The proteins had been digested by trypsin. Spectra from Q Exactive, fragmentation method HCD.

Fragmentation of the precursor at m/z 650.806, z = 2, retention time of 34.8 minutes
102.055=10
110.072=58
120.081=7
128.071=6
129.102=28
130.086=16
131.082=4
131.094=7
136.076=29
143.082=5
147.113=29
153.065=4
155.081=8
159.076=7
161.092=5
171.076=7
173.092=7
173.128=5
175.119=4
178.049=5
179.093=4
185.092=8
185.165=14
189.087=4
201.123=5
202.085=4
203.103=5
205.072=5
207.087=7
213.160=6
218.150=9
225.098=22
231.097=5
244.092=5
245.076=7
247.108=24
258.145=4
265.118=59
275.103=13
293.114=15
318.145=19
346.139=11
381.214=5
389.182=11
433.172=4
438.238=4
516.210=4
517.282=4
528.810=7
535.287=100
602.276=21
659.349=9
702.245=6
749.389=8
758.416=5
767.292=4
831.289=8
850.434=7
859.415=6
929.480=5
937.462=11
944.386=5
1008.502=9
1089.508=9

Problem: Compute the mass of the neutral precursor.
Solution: 1299.597 Da [(m/z − 1.00728) × 2].

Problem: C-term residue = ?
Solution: The residue is lysine (K).

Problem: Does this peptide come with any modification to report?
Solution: No modification to report.

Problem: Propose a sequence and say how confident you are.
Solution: {"EYASTVDPGYAK": 0.99}

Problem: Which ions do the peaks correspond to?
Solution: 102.055 a1 | 129.102 y1-18 | 130.086 y1-17 | 131.082 AS-28 internal | 136.076 immonium Y | 147.113 y1 | 155.081 PG internal | 159.076 AS internal | 161.092 ST-28 internal | 171.076 ST-18 internal | 189.087 ST internal | 201.123 y2-17 | 218.150 y2 | 265.118 a2 | 275.103 b2-18 | 293.114 b2 | 318.145 PGY internal | 346.139 b3-18 | 381.214 y3 | 389.182 PGYA internal | 433.172 b4-18 | 438.238 y4 | 535.287 y5 | 749.389 y7 | 850.434 y8 | 937.462 y9 | 1008.502 y10